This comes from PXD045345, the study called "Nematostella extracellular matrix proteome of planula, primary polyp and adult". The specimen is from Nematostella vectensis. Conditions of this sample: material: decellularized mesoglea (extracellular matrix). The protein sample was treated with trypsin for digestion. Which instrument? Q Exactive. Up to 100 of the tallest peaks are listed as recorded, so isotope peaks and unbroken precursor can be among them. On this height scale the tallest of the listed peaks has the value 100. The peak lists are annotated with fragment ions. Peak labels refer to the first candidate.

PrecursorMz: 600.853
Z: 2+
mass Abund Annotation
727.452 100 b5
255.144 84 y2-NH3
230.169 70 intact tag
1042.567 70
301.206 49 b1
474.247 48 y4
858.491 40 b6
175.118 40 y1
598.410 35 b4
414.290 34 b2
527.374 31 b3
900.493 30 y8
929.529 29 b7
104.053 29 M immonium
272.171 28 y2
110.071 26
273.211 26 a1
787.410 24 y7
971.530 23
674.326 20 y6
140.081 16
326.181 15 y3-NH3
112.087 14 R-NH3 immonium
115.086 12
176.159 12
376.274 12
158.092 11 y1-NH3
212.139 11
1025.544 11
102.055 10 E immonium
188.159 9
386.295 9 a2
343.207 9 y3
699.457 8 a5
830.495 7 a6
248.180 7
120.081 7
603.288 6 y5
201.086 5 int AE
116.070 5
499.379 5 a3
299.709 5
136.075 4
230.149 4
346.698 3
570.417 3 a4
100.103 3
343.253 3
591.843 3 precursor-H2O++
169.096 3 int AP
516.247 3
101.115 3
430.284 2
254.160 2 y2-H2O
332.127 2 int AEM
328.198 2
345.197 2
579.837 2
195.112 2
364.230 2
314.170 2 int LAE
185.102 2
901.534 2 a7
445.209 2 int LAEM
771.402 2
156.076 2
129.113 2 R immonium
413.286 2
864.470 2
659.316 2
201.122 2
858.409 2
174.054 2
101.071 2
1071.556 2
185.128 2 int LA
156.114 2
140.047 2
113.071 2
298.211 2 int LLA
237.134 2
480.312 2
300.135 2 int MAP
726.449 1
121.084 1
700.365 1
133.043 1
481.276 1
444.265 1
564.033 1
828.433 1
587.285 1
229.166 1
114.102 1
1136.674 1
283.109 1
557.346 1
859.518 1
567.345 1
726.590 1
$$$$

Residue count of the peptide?
The peptide has 9 residues.

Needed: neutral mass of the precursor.
Evaluating 2 × (m/z − 1.00728) gives 1199.691 Da.

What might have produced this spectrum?
  [TMT6plex]-ALLAEMAPR 0.99

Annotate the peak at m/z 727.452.
m/z: 727.452 | Ion: b5 | Description: the first 5 residues (ALLAE), charge 1+

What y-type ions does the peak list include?
y1, y2, y3, y4, y5, y6, y7 and y8.

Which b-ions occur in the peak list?
b1, b2, b3, b4, b5, b6 and b7.

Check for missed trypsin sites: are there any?
None.